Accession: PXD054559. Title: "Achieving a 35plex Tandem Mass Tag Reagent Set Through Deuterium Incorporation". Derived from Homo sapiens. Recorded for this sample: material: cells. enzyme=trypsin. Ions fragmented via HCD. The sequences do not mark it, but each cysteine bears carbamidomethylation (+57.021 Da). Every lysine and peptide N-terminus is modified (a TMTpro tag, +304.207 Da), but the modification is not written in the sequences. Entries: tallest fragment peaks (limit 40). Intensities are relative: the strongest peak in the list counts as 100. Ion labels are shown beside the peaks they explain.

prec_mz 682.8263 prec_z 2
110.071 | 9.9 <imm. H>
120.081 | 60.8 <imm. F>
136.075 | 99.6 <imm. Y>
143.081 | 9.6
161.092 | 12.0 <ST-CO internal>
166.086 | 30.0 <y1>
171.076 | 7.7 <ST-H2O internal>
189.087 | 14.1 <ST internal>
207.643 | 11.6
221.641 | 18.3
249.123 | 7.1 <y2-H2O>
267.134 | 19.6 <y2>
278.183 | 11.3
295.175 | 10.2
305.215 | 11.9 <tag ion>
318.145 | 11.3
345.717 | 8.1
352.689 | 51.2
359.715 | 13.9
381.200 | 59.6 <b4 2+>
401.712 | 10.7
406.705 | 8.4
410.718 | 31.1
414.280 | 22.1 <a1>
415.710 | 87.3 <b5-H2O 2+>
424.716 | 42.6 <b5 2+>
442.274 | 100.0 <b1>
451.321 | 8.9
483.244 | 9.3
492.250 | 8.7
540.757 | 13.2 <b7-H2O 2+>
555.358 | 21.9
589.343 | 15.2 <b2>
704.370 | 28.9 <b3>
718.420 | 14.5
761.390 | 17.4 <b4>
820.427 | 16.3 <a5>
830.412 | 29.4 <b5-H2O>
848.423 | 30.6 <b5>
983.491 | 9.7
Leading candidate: HFDGSYSTF, probability 0.99
Molecular formula: C57[13C]7H86N12[15N]2O19; Monoisotopic mass: 1363.6369 Da; Precursor mass error: +0.8 ppm; Source protein: Alpha-2-macroglobulin (A2M, Q7SIH1); Protein positions: 1057-1065; Species: Bos taurus; Precursor neutral mass: 1363.638 Da; Peptide ends: one end was not made by the enzyme